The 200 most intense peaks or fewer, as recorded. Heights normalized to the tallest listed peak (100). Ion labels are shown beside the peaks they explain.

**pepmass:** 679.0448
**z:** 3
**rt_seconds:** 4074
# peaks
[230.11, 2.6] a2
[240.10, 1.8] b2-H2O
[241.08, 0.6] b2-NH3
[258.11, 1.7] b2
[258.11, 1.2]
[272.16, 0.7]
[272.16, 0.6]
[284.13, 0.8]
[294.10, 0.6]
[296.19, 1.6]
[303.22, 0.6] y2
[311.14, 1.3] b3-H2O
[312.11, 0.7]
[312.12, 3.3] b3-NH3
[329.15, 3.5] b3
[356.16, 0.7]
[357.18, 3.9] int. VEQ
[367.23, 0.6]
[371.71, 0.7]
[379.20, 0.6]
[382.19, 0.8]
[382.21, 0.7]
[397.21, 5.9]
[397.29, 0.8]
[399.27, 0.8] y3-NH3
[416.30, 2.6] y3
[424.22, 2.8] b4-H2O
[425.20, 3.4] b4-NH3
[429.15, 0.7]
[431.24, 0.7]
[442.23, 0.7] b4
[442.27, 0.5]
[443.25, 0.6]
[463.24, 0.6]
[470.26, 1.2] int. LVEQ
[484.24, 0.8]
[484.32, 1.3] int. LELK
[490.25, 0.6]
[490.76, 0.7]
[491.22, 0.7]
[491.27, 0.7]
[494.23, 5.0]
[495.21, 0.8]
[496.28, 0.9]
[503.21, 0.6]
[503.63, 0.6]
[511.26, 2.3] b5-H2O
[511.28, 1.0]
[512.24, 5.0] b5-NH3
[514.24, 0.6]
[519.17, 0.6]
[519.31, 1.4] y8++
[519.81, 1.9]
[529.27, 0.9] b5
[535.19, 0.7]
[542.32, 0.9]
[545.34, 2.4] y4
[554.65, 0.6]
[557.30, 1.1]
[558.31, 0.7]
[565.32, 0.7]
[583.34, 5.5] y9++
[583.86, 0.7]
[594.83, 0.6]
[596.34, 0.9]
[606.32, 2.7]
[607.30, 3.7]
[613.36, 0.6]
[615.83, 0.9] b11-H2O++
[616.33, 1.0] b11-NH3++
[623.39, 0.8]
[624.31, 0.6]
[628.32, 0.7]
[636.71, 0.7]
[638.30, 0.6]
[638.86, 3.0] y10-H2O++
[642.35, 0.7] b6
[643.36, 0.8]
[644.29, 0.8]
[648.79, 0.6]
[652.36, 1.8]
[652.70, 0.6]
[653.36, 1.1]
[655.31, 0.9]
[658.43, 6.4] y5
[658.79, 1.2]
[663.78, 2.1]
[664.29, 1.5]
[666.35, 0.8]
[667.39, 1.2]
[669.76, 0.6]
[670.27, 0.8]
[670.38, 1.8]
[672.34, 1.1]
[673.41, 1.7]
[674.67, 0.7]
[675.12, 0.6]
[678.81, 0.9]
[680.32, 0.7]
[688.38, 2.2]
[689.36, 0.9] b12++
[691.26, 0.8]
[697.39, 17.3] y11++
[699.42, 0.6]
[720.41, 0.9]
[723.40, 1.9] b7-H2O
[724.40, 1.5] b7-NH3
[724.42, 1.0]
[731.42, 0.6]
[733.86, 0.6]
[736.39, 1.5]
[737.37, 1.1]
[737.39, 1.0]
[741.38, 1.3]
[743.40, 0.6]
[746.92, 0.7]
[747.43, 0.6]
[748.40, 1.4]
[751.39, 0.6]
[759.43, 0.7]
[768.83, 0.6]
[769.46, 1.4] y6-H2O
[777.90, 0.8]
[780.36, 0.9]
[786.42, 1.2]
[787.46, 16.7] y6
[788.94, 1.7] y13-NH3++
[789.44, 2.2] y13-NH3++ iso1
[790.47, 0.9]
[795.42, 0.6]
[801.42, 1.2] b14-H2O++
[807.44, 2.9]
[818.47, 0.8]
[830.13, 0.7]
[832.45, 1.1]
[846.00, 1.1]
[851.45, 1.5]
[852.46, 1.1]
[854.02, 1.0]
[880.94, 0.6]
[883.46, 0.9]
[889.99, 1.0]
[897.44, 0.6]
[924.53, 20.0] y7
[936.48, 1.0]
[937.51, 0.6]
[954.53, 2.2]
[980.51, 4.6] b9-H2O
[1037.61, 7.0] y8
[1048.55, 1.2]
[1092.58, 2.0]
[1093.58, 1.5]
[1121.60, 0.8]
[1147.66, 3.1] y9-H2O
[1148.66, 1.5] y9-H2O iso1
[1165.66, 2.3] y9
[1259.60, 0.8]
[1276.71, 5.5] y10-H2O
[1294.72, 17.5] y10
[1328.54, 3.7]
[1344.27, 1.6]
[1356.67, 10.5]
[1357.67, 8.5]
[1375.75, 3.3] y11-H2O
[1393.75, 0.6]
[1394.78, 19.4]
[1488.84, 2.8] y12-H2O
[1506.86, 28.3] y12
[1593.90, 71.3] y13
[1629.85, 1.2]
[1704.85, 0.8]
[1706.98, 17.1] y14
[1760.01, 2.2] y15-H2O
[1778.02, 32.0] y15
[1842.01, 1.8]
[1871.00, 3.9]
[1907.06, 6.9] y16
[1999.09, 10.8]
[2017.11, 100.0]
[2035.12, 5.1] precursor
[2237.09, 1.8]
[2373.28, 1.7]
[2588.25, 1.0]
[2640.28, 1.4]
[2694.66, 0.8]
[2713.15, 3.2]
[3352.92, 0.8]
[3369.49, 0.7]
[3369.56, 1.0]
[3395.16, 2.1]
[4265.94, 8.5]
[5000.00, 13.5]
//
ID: QEALSLVEQIHELELKR - 99%
Modifications: none
Chemical formula: C89H151N25O29
Calculated mass: 2034.1110 Da
Precursor mass error: +0.8 ppm
Matched intensity: 51%
Measured neutral mass: 2034.113 Da
Residues whose order the peaks leave open: K16-R17

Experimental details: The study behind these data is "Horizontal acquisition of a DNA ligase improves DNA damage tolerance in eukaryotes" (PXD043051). Sampled organism(s): Adineta vaga. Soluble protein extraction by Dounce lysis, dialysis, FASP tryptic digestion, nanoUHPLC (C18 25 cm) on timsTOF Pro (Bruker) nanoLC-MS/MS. Experimental condition: material: whole animal soluble protein extract. The protease used was trypsin. The instrument in this experiment was timsTOF Pro.